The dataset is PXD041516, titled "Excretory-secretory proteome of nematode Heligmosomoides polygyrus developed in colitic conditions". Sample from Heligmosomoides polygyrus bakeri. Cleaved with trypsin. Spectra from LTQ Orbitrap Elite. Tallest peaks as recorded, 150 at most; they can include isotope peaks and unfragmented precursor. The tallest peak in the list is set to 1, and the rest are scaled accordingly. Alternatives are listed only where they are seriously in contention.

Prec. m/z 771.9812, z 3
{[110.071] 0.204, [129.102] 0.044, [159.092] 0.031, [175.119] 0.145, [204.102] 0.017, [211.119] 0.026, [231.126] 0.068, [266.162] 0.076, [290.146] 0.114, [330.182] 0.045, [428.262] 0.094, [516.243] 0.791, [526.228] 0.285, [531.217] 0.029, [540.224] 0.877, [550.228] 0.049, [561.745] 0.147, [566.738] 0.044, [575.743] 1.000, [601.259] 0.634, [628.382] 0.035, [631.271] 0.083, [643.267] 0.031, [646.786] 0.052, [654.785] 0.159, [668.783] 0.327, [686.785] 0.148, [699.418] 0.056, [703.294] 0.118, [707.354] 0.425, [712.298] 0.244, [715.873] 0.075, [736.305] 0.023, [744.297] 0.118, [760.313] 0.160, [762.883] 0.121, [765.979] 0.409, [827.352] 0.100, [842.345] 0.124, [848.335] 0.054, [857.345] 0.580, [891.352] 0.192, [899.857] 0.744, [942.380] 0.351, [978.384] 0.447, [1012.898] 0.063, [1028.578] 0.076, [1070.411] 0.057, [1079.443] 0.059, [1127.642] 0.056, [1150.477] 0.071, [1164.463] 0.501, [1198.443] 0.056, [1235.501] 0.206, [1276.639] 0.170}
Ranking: {"AREEDPEDHAWSMEDPEDR": "99%"}
Chemical formula: C94H136N28O39S; Calculated monoisotopic mass: 2312.9240 Da; Error: -1.0 ppm; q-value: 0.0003; Source protein: Secreted protein (HPBE_LOCUS10653, A0A183FRZ2); Species: Heligmosomoides polygyrus; Neutral mass: 2312.922 Da; Order taken from the database: A1-D5, P6-E7, P16-E17
Matched peaks: 175.119 y1 | 290.146 y2 | 516.243 y4 | 631.271 y5 | 760.313 y6 | 891.352 y7 | 978.384 y8 | 1164.463 y9 | 1235.501 y10 | 686.785 y11++ | 744.297 y12++ | 857.345 y14++ | 601.259 b5 | 827.352 b7 | 942.380 b8 | 1079.443 b9 | 540.224 b9++ | 1150.477 b10 | 575.743 b10++ | 668.783 b11++ | 712.298 b12++ | 842.345 b14++ | 899.857 b15++ | 1012.898 b17++ | 1070.411 b18++ | 848.335 y14-H2O++ | 211.119 b2-NH3 | 531.217 b9-H2O++ | 566.738 b10-H2O++ | 703.294 b12-H2O++ | 765.979 prec-H2O+++ | 550.228 internal PEDHA | 736.305 internal PEDHAW | 110.071 immonium H | 159.092 immonium W